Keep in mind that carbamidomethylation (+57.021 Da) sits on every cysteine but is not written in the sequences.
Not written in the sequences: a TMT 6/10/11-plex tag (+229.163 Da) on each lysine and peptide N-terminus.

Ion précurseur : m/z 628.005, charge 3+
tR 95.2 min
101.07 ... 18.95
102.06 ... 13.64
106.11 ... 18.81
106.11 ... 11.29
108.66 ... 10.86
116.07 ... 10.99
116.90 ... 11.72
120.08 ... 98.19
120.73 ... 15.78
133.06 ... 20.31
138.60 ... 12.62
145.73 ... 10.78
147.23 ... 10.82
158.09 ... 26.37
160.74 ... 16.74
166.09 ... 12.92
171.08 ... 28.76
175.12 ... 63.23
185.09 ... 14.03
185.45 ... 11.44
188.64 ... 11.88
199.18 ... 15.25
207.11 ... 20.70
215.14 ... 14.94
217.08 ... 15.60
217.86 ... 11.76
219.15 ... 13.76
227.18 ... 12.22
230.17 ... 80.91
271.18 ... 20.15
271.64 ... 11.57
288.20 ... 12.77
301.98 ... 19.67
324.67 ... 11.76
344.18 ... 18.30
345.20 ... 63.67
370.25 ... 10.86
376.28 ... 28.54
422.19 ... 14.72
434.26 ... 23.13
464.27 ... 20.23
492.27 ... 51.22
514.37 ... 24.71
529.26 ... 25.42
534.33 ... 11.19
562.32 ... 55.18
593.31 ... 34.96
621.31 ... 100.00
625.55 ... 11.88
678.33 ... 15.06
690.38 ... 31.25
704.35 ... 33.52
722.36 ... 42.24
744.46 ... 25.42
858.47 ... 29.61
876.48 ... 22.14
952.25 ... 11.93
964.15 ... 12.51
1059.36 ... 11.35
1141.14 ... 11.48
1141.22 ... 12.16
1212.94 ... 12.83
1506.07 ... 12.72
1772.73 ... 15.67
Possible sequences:
#1 DFETLSTDTELLLR: 0.99
Mods: only the fixed ones | Chemical formula: C80[13C]4H137N18[15N]O29 | Monoisotopic mass: 1880.9934 Da | Explained intensity: 52% | Order taken from the database: L5-D8, T9-E10
Fragment ions: b3 621.31, immonium F 120.08, cleaved tag 230.17, b1 345.20, y1 175.12, b2 492.27, b4 722.36, a3 593.31, b4-H2O 704.35, y1-NH3 158.09, y6 744.46, y4 514.37, a2 464.27, y2-NH3 271.18, internal-ETL 344.18, internal-TD 217.08, internal-LL-CO 199.18, internal-TL 215.14, immonium E 102.06, y2 288.20, internal-LL 227.18

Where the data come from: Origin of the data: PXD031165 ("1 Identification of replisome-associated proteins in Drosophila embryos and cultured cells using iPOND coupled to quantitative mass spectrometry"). The sample originates from Drosophila melanogaster. Conditions of this sample: material: whole embryos; time: 3-5 h after egg laying (post-MZT); extract: iPOND streptavidin pull-down of EdU-labelled nascent chromatin; multiplexed conditions: EdU pulse and thymidine chase replicates. Digestion: trypsin. Fragmented by HCD.